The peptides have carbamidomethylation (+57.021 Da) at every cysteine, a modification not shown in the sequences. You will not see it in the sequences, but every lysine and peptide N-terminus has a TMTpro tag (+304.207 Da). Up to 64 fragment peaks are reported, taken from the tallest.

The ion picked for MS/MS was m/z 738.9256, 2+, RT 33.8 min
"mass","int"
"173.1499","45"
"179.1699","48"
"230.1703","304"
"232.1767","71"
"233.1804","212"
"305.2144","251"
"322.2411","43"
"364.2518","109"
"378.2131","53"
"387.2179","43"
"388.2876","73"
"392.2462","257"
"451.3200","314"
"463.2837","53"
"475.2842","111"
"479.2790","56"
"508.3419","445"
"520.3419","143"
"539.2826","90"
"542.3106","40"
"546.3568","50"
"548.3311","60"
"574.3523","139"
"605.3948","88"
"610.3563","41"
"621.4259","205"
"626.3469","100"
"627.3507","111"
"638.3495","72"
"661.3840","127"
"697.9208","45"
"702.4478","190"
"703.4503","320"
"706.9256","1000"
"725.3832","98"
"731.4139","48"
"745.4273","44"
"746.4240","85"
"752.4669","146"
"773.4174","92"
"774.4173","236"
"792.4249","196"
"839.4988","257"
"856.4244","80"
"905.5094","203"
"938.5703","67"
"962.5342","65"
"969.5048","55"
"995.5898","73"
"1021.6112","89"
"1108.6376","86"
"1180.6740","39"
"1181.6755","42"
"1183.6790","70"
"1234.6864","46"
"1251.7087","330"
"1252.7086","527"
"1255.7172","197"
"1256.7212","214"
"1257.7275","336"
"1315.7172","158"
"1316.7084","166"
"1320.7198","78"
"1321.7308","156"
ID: SM[Oxidation]VSMLGK
Probability correct: 99%
Modifications: oxidation on M2
Molecular formula: C51[13C]14H115N11[15N]4O18S2
Precursor mass error: +2.0 ppm
Bonds covered: 7 of 7
From protein: Ubiquitin-associated protein 2-like (UBAP2L, Q14157)
Species: Homo sapiens
Measured neutral mass: 1475.837 Da
Specificity: one end was not made by the enzyme
Order not shown by the fragments: none
Matched peaks:
intact tag: 305.2144
a1: 364.2518
b1: 392.2462
y1: 451.3200
b2-CH4SO: 475.2842
y2: 508.3419
b2: 539.2826
b3-CH4SO: 574.3523
a3: 610.3563
y3: 621.4259
b3: 638.3495
b4-CH4SO: 661.3840
parent-CH4SO++: 706.9256
b4: 725.3832
y4: 752.4669
b5-CH4SO: 792.4249
y5: 839.4988
b5: 856.4244
b6-CH4SO: 905.5094
y6: 938.5703
b7-CH4SO: 962.5342
b6: 969.5048
y7-CH4SO: 1021.6112

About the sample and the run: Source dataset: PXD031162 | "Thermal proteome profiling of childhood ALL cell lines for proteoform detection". The analysed material came from Homo sapiens. Conditions of this sample: material: cells; health: childhood B cell precursor acute lymphoblastic leukemia; extract: soluble protein after heat treatment; fraction: 56. Protease: trypsin. Fragmentation: HCD; instrument: Q Exactive HF.